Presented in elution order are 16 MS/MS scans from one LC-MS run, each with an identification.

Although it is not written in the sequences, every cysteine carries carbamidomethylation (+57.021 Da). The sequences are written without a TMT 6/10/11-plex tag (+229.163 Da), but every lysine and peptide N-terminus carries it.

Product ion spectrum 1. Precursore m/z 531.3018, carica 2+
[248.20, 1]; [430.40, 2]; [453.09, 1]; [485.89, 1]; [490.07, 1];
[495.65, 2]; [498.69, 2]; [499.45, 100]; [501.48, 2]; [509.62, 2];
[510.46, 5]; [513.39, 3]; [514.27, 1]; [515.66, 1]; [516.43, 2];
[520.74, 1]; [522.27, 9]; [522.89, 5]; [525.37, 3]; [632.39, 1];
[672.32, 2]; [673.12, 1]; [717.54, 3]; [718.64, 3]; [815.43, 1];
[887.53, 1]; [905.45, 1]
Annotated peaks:
430.40 → b2+
887.53 → b7+
509.62 → b3-H2O+
510.46 → b3-NH3+
499.45 → a3+
522.27 → precursor-H2O++
Peptide call: TVPM[+15.9949]GGVR
Posterior probability: 85%
Molecular formula: C42[13C]4H81N12[15N]O13S
Calculated mass: 1060.5902 Da
Bond coverage: 2 of 7
From protein: Host cell factor 1 (HCFC1, P51610)

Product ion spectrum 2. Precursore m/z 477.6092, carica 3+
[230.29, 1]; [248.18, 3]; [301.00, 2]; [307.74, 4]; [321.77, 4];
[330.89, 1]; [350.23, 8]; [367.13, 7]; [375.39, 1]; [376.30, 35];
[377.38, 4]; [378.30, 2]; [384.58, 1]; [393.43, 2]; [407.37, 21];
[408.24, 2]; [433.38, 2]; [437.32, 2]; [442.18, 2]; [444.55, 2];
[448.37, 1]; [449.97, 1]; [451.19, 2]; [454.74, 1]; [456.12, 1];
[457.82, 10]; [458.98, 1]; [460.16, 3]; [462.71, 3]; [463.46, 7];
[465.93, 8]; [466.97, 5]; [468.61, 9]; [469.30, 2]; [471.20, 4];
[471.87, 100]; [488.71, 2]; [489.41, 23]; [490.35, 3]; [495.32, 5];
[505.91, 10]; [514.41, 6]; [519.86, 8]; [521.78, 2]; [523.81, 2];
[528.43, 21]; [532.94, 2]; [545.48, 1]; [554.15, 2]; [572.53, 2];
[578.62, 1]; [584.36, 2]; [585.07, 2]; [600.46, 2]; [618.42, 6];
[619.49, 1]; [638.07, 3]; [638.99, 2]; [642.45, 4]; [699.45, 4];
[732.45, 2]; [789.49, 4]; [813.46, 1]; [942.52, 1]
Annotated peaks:
376.30 → y1+
489.41 → y2+
618.42 → y3+
732.45 → y4+
789.49 → y5+
468.61 → y6++
532.94 → y7++
495.32 → b2+
248.18 → b2++
642.45 → b3+
321.77 → b3++
699.45 → b4+
350.23 → b4++
813.46 → b5+
407.37 → b5++
942.52 → b6+
528.43 → b7++
600.46 → y3-H2O+
377.38 → y1+ isotope
490.35 → y2+ isotope
619.49 → y3+ isotope
Peptide call: HQFGNEIK
Posterior probability: 99%
Molecular formula: C59[13C]8H105N15[15N]2O17
Calculated mass: 1429.8083 Da
Bond coverage: 7 of 7
From protein: PMS1 protein homolog 1 (PMS1, P54277)

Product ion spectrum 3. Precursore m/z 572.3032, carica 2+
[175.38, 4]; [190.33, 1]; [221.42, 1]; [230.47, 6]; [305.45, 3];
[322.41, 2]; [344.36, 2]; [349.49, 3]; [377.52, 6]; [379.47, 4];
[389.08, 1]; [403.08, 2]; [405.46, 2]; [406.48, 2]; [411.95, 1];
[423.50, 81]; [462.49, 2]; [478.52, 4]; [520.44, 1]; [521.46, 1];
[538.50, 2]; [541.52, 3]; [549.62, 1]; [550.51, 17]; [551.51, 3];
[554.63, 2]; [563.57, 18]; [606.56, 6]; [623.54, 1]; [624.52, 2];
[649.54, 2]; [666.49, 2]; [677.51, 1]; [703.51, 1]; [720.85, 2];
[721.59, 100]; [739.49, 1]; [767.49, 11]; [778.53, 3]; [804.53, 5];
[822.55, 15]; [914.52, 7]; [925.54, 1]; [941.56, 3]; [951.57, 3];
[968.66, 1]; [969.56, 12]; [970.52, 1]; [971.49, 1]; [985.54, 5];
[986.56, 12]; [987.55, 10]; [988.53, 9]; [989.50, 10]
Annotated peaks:
175.38 → y1+
322.41 → y2+
423.50 → y3+
666.49 → y5+
767.49 → y6+
377.52 → b1+
478.52 → b2+
606.56 → b3+
721.59 → b4+
822.55 → b5+
969.56 → b6+
305.45 → y2-NH3+
649.54 → y5-NH3+
804.53 → b5-H2O+
951.57 → b6-H2O+
349.49 → a1+
563.57 → precursor-H2O++
970.52 → b6+ isotope
Peptide call: FTQDTFR
Posterior probability: 99%
Molecular formula: C49[13C]4H79N12[15N]O15
Calculated mass: 1142.5923 Da
Bond coverage: 6 of 6
From protein: Cadherin-3 (CDH3, P22223)

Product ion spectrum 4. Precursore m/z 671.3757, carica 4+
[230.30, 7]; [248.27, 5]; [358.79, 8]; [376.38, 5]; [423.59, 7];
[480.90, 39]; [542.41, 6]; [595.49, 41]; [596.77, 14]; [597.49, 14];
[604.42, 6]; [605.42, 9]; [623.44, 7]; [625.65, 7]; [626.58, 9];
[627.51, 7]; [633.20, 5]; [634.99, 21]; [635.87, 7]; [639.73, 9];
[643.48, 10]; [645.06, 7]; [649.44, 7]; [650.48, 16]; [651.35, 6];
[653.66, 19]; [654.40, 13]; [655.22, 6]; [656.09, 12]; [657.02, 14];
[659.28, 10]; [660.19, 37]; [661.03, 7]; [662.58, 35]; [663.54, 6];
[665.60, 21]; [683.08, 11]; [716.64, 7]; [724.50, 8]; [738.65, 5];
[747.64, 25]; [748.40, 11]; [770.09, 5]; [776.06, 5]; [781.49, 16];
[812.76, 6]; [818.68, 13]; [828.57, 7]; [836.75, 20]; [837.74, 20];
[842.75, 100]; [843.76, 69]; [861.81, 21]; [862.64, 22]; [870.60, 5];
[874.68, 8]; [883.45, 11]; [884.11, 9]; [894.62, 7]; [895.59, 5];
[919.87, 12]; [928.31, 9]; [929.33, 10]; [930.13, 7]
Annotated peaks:
376.38 → y1+
623.44 → y3+
724.50 → y4+
781.49 → y5+
894.62 → y6+
626.58 → y7++
683.08 → y8++
747.64 → y9++
919.87 → y12++
358.79 → b2++
480.90 → b4++
595.49 → b6++
660.19 → b7++
634.99 → b10+++
605.42 → y3-H2O+
828.57 → b3-NH3+
895.59 → y6+ isotope
Peptide call: KEEDNDEIKIGTSCK
Posterior probability: 99%
Molecular formula: C103[13C]16H200N24[15N]4O38S
Calculated mass: 2681.4717 Da
Bond coverage: 11 of 14
From protein: Cysteine and histidine-rich domain-containing protein 1 (CHORDC1, Q9UHD1)

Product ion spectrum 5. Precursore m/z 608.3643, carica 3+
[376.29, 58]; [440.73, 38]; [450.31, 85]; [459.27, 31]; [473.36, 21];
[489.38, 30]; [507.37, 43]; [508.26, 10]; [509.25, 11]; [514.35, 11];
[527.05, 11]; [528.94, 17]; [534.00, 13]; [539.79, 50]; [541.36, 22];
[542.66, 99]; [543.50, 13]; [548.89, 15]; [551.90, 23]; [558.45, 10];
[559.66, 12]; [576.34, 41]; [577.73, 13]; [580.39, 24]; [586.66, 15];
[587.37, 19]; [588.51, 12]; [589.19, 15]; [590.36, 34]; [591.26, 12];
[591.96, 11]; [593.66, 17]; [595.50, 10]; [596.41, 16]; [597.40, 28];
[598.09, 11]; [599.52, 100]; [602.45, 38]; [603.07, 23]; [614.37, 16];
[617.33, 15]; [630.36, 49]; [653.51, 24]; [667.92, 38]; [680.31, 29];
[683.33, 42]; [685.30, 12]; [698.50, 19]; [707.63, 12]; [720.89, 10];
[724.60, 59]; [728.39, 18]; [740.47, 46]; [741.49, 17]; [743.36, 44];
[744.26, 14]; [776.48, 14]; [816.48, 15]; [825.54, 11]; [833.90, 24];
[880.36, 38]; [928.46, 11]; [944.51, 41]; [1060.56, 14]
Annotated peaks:
376.29 → y1+
489.38 → y2+
617.33 → y3+
542.66 → y7++
514.35 → b3+
740.47 → b5+
539.79 → b8++
667.92 → b10++
724.60 → b11++
599.52 → y3-H2O+
602.45 → precursor-H2O+++
741.49 → b5+ isotope
Peptide call: GVQPEPQLQQLK
Posterior probability: 90%
Molecular formula: C76[13C]8H141N19[15N]2O23
Calculated mass: 1822.0718 Da
Bond coverage: 6 of 11
From protein: VPS9 domain-containing protein 1 (VPS9D1, Q9Y2B5)

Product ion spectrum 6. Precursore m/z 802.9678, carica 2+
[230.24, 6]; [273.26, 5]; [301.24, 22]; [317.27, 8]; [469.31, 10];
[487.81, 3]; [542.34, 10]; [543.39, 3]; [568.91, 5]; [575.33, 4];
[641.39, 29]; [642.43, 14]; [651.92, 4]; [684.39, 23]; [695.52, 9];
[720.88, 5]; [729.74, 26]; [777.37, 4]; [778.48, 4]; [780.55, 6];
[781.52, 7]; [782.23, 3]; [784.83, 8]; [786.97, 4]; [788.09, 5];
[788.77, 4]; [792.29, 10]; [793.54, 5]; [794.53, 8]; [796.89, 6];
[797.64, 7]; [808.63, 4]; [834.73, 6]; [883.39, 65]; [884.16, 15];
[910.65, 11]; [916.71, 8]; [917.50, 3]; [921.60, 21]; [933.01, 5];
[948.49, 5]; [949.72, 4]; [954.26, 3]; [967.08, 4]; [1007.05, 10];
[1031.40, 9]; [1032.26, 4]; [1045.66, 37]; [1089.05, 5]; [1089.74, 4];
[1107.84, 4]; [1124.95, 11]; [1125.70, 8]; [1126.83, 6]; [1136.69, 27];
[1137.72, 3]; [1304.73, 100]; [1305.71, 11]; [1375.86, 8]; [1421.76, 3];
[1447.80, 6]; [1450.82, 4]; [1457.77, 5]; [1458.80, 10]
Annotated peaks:
684.39 → y7+
797.64 → y8+
910.65 → y9+
1136.69 → y11+
568.91 → y11++
1304.73 → y13+
301.24 → b1+
469.31 → b3+
695.52 → b5+
808.63 → b6+
921.60 → b7+
1089.74 → b9+
273.26 → a1+
1137.72 → y11+ isotope
1305.71 → y13+ isotope
Peptide call: APAPELLPANVAGR
Posterior probability: 90%
Molecular formula: C69[13C]4H122N19[15N]O20
Calculated mass: 1603.9249 Da
Bond coverage: 6 of 13
From protein: tRNA-splicing endonuclease subunit Sen54 (TSEN54, Q7Z6J9)

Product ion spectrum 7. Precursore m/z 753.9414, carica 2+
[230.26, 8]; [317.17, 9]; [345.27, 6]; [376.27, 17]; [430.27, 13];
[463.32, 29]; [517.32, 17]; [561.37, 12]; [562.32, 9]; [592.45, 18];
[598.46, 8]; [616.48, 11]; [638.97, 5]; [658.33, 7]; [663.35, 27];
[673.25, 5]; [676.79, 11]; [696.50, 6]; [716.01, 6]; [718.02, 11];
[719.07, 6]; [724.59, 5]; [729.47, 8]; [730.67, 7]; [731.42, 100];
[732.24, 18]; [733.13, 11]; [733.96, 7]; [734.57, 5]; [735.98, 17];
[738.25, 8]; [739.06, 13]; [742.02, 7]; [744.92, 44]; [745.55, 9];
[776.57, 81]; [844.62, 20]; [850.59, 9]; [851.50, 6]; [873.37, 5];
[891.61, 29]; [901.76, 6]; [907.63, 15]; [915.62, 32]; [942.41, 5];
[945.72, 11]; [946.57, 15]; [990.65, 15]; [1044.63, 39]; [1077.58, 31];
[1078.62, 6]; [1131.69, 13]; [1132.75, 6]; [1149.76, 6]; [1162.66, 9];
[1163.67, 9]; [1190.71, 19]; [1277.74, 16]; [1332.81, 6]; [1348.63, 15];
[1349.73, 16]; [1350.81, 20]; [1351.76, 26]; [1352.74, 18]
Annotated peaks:
376.27 → y1+
463.32 → y2+
592.45 → y3+
663.35 → y4+
776.57 → y5+
891.61 → y6+
990.65 → y7+
1077.58 → y8+
1190.71 → y9+
317.17 → b1+
430.27 → b2+
517.32 → b3+
616.48 → b4+
731.42 → b5+
844.62 → b6+
915.62 → b7+
1044.63 → b8+
1131.69 → b9+
598.46 → b4-H2O+
744.92 → precursor-H2O++
732.24 → b5+ isotope
1078.62 → y8+ isotope
1132.75 → b9+ isotope
Peptide call: SISVDLAESK
Posterior probability: 99%
Molecular formula: C60[13C]8H117N13[15N]2O22
Calculated mass: 1505.8707 Da
Bond coverage: 9 of 9
From protein: Kinetochore-associated protein DSN1 homolog (DSN1, Q9H410)

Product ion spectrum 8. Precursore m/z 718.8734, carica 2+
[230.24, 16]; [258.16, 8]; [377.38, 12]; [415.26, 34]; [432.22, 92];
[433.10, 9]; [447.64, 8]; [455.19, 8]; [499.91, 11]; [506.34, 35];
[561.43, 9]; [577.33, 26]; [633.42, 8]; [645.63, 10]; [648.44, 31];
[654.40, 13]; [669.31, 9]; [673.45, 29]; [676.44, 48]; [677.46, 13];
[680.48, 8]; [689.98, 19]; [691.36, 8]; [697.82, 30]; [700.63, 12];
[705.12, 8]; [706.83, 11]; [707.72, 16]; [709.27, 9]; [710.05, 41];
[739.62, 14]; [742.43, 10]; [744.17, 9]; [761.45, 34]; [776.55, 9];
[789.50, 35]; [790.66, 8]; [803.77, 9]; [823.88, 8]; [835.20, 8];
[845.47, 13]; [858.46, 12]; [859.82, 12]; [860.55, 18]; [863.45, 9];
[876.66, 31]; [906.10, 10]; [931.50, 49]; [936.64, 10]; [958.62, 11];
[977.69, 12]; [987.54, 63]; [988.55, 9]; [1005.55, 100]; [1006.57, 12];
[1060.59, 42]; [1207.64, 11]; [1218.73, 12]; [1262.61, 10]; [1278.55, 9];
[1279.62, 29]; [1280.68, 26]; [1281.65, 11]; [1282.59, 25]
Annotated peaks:
432.22 → y3+
561.43 → y4+
648.44 → y5+
761.45 → y6+
860.55 → y7+
931.50 → y8+
1060.59 → y9+
377.38 → b1+
506.34 → b2+
577.33 → b3+
676.44 → b4+
789.50 → b5+
876.66 → b6+
1005.55 → b7+
1262.61 → b9+
415.26 → y3-NH3+
858.46 → b6-H2O+
987.54 → b7-H2O+
710.05 → precursor-H2O++
433.10 → y3+ isotope
677.46 → b4+ isotope
790.66 → b5+ isotope
988.55 → b7-H2O+ isotope
1006.57 → b7+ isotope
Peptide call: FEAVLSEPCR
Posterior probability: 99%
Molecular formula: C60[13C]4H102N15[15N]O19S
Calculated mass: 1435.7332 Da
Bond coverage: 8 of 9
From protein: Midasin (MDN1, Q9NU22)

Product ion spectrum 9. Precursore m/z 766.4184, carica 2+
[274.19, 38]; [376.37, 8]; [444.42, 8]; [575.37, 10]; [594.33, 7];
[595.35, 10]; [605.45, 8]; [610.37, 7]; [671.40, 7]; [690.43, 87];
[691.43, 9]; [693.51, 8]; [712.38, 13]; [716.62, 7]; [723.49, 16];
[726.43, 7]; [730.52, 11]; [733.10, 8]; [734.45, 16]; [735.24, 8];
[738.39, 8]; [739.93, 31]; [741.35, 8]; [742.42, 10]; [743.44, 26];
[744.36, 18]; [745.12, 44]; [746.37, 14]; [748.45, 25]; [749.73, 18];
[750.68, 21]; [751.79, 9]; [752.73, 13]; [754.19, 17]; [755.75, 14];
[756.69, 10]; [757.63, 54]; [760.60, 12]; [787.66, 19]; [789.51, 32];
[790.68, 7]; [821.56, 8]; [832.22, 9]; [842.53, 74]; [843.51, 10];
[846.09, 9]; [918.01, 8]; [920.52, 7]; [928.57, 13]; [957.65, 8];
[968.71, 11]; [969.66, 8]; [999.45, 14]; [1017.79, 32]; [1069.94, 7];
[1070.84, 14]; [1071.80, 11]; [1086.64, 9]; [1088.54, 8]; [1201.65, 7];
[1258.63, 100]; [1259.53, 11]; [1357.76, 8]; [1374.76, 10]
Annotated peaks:
274.19 → y2+
743.44 → y7+
842.53 → y8+
957.65 → y9+
1088.54 → y10+
1201.65 → y11+
444.42 → b2+
575.37 → b3+
690.43 → b4+
789.51 → b5+
1086.64 → b8+
1258.63 → b10+
1357.76 → b11+
726.43 → y7-NH3+
757.63 → precursor-H2O++
691.43 → b4+ isotope
790.68 → b5+ isotope
843.51 → y8+ isotope
1259.53 → b10+ isotope
Peptide call: TLMDVPTVGDVR
Posterior probability: 99%
Molecular formula: C63[13C]4H115N16[15N]O21S
Calculated mass: 1530.8279 Da
Bond coverage: 8 of 11
From protein: Serine/threonine-protein kinase Nek1 (NEK1, Q96PY6)

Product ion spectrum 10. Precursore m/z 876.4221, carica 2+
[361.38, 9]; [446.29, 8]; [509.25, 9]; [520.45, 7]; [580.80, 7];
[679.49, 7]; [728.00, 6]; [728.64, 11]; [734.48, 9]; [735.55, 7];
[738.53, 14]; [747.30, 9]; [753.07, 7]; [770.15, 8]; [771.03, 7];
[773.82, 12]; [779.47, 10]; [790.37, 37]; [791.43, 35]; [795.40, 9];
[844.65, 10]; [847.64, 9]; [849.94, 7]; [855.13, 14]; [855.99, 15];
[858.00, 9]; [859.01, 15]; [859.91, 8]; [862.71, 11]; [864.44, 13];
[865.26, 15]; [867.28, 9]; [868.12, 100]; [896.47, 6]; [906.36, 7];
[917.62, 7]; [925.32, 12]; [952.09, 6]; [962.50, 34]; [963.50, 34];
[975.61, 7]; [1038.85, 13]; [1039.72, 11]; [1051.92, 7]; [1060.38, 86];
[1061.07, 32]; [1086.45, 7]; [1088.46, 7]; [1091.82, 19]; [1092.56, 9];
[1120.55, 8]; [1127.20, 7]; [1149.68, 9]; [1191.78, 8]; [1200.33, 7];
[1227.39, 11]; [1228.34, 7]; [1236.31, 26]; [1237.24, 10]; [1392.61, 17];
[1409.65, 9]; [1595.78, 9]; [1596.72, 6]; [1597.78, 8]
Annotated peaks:
361.38 → y2+
790.37 → y5+
734.48 → b5+
847.64 → b6+
962.50 → b7+
1120.55 → a8+
867.28 → precursor-H2O++
Peptide call: NGTMTIDWNEWR
Posterior probability: 90%
Molecular formula: C74[13C]4H115N20[15N]O23S
Calculated mass: 1750.8300 Da
Bond coverage: 4 of 11
From protein: Mitochondrial adenyl nucleotide antiporter SLC25A25 (SLC25A25, Q6KCM7)

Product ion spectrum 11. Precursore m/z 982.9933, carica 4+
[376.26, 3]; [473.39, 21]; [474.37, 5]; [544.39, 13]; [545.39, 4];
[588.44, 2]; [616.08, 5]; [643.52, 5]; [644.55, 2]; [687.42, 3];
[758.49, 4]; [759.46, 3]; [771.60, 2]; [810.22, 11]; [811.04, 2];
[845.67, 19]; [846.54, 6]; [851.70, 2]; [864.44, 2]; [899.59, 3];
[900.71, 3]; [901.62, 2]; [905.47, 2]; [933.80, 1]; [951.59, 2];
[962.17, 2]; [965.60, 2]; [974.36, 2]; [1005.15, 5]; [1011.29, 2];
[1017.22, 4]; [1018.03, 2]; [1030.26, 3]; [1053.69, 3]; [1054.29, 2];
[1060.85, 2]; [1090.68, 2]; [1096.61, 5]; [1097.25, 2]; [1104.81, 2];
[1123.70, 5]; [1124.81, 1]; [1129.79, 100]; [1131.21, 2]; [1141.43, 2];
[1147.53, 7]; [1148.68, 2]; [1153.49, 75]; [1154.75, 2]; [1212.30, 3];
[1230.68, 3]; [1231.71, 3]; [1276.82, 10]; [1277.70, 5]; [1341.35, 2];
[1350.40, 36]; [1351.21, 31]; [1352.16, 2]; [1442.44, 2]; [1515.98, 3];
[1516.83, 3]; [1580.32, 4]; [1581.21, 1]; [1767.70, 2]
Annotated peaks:
376.26 → y1+
473.39 → y2+
544.39 → y3+
643.52 → y4+
771.60 → y5+
899.59 → y7+
1230.68 → y10+
616.08 → y10++
810.22 → b11++
845.67 → b12++
1017.22 → b15++
1060.85 → b16++
1212.30 → b19++
1276.82 → b20++
1350.40 → b21++
1442.44 → b23++
1515.98 → b24++
474.37 → y2+ isotope
545.39 → y3+ isotope
644.55 → y4+ isotope
1231.71 → y10+ isotope
Peptide call: DAPWTASSSEKAPDMSSSEEFPSFGAQVAPK
Posterior probability: 99%
Molecular formula: C165[13C]12H269N38[15N]3O57S
Calculated mass: 3927.9445 Da
Bond coverage: 14 of 30
From protein: Vigilin (HDLBP, Q00341)

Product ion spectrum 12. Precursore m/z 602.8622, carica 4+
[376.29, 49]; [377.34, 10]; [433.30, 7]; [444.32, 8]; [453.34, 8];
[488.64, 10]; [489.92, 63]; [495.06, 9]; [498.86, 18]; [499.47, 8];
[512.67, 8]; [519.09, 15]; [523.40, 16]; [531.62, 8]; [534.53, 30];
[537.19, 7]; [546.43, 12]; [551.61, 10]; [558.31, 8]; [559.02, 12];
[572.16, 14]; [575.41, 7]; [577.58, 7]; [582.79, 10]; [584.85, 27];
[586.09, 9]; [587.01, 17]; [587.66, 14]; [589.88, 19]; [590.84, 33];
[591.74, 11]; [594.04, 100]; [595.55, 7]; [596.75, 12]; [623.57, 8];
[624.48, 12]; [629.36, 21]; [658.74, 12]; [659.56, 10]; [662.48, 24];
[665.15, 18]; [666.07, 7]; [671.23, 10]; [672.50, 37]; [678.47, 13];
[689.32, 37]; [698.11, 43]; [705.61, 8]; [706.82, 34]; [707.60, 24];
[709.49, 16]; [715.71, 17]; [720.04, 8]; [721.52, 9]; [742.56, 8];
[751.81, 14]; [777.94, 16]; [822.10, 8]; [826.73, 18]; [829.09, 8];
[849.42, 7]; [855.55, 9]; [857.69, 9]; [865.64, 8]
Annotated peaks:
376.29 → y1+
523.40 → y2+
624.48 → y3+
706.82 → y11++
534.53 → b9++
665.15 → b11++
715.71 → b12++
822.10 → b14++
857.69 → b15++
721.52 → b5-H2O+
377.34 → y1+ isotope
Peptide call: ILIIGGSIANFTNVAATFK
Posterior probability: 90%
Molecular formula: C107[13C]8H188N24[15N]2O29
Calculated mass: 2407.4245 Da
Bond coverage: 9 of 18
From protein: ATP-citrate synthase (ACLY, P53396)

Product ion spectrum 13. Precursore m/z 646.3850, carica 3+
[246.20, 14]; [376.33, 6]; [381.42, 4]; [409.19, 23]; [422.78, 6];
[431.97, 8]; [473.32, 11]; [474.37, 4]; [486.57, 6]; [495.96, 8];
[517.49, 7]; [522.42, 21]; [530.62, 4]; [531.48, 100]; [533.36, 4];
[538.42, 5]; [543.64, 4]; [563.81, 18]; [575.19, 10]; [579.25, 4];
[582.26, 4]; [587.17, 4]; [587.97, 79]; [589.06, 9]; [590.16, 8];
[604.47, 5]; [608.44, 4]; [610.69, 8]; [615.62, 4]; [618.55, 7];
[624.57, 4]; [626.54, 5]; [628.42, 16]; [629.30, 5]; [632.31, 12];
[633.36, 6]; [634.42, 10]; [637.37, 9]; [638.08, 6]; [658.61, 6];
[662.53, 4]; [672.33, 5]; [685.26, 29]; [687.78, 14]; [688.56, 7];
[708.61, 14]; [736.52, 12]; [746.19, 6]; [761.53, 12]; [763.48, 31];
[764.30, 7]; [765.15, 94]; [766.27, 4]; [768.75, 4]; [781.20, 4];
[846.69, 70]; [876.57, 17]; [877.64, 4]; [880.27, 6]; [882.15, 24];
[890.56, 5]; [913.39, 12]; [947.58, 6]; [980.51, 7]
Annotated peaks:
246.20 → y2+
409.19 → y3+
522.42 → y4+
763.48 → y6+
876.57 → y7+
947.58 → y8+
538.42 → y9++
662.53 → b4+
761.53 → b5+
431.97 → b6++
495.96 → b7++
531.48 → b8++
587.97 → b9++
708.61 → b11++
765.15 → b12++
846.69 → b13++
882.15 → b14++
632.31 → y5-H2O+
634.42 → a4+
764.30 → y6+ isotope
877.64 → y7+ isotope
Peptide call: LATFVTQALIQLYAR
Posterior probability: 90%
Molecular formula: C88[13C]4H150N21[15N]O23
Calculated mass: 1936.1349 Da
Bond coverage: 10 of 14
From protein: Exportin-7 (XPO7, Q9UIA9)

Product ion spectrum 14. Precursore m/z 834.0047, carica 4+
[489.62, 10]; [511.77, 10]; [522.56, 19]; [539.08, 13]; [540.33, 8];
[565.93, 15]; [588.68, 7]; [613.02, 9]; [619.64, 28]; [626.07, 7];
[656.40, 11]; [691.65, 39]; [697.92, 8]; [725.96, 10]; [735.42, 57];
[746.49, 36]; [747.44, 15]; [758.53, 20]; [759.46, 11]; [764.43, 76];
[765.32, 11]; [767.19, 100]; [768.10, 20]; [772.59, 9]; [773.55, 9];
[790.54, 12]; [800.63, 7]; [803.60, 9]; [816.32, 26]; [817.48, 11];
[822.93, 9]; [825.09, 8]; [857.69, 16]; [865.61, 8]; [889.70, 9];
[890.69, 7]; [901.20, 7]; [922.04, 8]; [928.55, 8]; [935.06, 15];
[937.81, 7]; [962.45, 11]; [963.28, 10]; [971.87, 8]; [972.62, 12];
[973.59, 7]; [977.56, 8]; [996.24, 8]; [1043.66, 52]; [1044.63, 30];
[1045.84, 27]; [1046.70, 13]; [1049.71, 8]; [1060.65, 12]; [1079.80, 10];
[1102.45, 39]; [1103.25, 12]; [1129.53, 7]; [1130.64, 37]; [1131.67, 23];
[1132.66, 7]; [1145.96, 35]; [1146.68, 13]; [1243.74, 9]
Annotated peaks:
746.49 → y6+
1043.66 → y9+
522.56 → y9++
1130.64 → y10+
565.93 → y10++
1243.74 → y11+
901.20 → y16++
1079.80 → y17++
1129.53 → y18++
977.56 → b7+
767.19 → b10++
1102.45 → b16++
1145.96 → b17++
747.44 → y6+ isotope
1044.63 → y9+ isotope
1131.67 → y10+ isotope
Peptide call: DYVISLGVVKPLLSFISPSIPITFLR
Posterior probability: 90%
Molecular formula: C155[13C]8H264N32[15N]2O39
Calculated mass: 3331.9929 Da
Bond coverage: 8 of 25

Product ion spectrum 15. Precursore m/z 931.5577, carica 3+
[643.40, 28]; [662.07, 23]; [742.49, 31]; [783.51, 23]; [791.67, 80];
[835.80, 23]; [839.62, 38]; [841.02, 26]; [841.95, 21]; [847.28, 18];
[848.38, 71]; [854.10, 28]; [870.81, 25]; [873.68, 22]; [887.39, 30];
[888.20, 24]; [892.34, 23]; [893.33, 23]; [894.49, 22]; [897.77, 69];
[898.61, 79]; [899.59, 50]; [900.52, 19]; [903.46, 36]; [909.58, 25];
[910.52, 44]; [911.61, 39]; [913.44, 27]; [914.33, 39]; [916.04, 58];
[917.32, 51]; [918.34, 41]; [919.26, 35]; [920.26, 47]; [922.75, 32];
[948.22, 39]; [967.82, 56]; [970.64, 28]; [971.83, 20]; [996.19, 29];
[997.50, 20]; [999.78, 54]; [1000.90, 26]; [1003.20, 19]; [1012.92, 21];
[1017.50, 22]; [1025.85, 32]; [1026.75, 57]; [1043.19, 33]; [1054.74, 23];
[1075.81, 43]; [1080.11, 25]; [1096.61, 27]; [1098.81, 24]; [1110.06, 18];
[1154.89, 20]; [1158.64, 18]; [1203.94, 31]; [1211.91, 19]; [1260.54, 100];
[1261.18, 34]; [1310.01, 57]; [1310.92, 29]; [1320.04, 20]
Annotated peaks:
643.40 → y5+
742.49 → y6+
898.61 → y8+
999.78 → y9+
1098.81 → y10+
1211.91 → y11+
970.64 → b6+
791.67 → b12++
848.38 → b13++
897.77 → b14++
948.22 → b15++
1075.81 → b18++
1203.94 → b20++
1260.54 → b21++
1310.01 → b22++
967.82 → b16-H2O++
899.59 → y8+ isotope
971.83 → b6+ isotope
1000.90 → y9+ isotope
Peptide call: LLLTWNPSSVQLLVTGVVQQIVR
Posterior probability: 90%
Molecular formula: C126[13C]4H219N32[15N]O34
Calculated mass: 2791.6527 Da
Bond coverage: 10 of 22
From protein: HEAT repeat-containing protein 5B (HEATR5B, Q9P2D3)

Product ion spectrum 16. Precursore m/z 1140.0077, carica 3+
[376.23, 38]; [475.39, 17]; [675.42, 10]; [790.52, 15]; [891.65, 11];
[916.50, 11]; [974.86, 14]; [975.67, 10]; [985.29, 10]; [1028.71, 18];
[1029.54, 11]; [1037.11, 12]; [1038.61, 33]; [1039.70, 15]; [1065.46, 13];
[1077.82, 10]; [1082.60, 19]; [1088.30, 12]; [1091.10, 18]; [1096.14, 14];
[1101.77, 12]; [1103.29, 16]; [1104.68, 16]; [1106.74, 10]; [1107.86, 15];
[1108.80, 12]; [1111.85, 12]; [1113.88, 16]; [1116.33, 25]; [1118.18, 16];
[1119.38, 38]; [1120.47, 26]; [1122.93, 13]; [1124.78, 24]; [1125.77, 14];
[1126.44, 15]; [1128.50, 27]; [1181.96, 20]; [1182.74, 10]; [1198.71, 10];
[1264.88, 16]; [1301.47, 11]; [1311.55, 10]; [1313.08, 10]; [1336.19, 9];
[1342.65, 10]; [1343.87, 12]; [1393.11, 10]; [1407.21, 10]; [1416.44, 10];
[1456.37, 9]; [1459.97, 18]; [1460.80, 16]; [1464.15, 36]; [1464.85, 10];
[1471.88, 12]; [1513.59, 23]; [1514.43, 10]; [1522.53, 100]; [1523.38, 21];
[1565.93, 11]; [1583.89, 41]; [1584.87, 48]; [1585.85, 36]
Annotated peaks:
376.23 → y1+
475.39 → y2+
675.42 → y4+
790.52 → y5+
891.65 → y6+
1038.61 → y7+
1565.93 → y12+
1028.71 → b8+
1198.71 → b10+
1583.89 → b14+
1101.77 → y19-H2O++
974.86 → y16++ or b18-H2O++
1029.54 → b8+ isotope
1039.70 → y7+ isotope
1584.87 → b14+ isotope
Peptide call: LAMLSGILLGNGTLPATILTSLFTDSLVK
Posterior probability: 90%
Molecular formula: C151[13C]8H271N33[15N]2O44S
Calculated mass: 3416.9974 Da
Bond coverage: 10 of 28
From protein: eIF5-mimic protein 1 (BZW2, Q9Y6E2)

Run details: Organism: Homo sapiens. Proteins were digested with trypsin. The fragmentation method was CID, and the measurements were made on Orbitrap Fusion Lumos. Expect fragment mass errors of up to 0.5 m/z.